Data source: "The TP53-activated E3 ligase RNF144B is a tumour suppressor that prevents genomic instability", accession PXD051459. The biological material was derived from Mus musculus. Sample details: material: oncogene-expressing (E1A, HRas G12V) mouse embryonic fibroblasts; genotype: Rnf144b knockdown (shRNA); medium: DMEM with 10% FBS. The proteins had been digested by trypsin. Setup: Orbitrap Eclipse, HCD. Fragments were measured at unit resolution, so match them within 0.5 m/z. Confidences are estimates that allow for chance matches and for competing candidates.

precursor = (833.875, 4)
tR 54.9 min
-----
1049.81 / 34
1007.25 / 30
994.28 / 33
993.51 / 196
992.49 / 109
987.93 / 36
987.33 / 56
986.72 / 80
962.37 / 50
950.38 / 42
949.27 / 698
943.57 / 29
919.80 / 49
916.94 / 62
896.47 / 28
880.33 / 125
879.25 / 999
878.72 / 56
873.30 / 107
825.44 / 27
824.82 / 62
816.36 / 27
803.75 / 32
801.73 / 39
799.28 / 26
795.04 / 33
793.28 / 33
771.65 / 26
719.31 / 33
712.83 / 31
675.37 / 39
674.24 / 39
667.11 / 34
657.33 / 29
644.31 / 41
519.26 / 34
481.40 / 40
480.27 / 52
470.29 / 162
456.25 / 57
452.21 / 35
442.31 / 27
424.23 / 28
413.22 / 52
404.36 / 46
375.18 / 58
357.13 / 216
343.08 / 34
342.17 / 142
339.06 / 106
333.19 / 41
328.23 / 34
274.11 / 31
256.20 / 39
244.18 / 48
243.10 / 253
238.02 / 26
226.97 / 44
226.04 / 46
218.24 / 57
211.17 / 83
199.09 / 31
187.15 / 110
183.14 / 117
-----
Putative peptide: DASTIPIPETKPEDVKDEC[Carbamidomethyl]NMENAEN[Deamidated]GEAK
ID confidence: 85%
Monoisotopic mass: 3331.4708 Da; Share of listed intensity explained: 49%; Source protein: High mobility group nucleosome-binding domain-containing protein 5 (Hmgn5, Q9JL35); Residues: 54-83; Taxon: Mus musculus; Order taken from the database: D1-A2, P6-I7, P8-M21, E22-N23, A24-E25, G27-E28, A29-K30
Annotation:
-----
1049.81 / 34 "?"
1007.25 / 30 "?"
994.28 / 33 "?"
993.51 / 196 "?"
992.49 / 109 "?"
987.93 / 36 "?"
987.33 / 56 "?"
986.72 / 80 "?"
962.37 / 50 "y9+"
950.38 / 42 "?"
949.27 / 698 "y25+++"
943.57 / 29 "?"
919.80 / 49 "?"
916.94 / 62 "?"
896.47 / 28 "?"
880.33 / 125 "?"
879.25 / 999 "y23+++"
878.72 / 56 "?"
873.30 / 107 "y23-H2O+++"
825.44 / 27 "?"
824.82 / 62 "?"
816.36 / 27 "?"
803.75 / 32 "?"
801.73 / 39 "?"
799.28 / 26 "?"
795.04 / 33 "?"
793.28 / 33 "?"
771.65 / 26 "?"
719.31 / 33 "y7+"
712.83 / 31 "?"
675.37 / 39 "?"
674.24 / 39 "?"
667.11 / 34 "?"
657.33 / 29 "?"
644.31 / 41 "?"
519.26 / 34 "y5+"
481.40 / 40 "?"
480.27 / 52 "?"
470.29 / 162 "b5-H2O+"
456.25 / 57 "?"
452.21 / 35 "?"
442.31 / 27 "?"
424.23 / 28 "?"
413.22 / 52 "?"
404.36 / 46 "y4+"
375.18 / 58 "b4+"
357.13 / 216 "b4-H2O+"
343.08 / 34 "?"
342.17 / 142 "?"
339.06 / 106 "?"
333.19 / 41 "?"
328.23 / 34 "?"
274.11 / 31 "b3+"
256.20 / 39 "b3-H2O+"
244.18 / 48 "?"
243.10 / 253 "?"
238.02 / 26 "?"
226.97 / 44 "?"
226.04 / 46 "?"
218.24 / 57 "y2+"
211.17 / 83 "?"
199.09 / 31 "?"
187.15 / 110 "b2+"
183.14 / 117 "?"
-----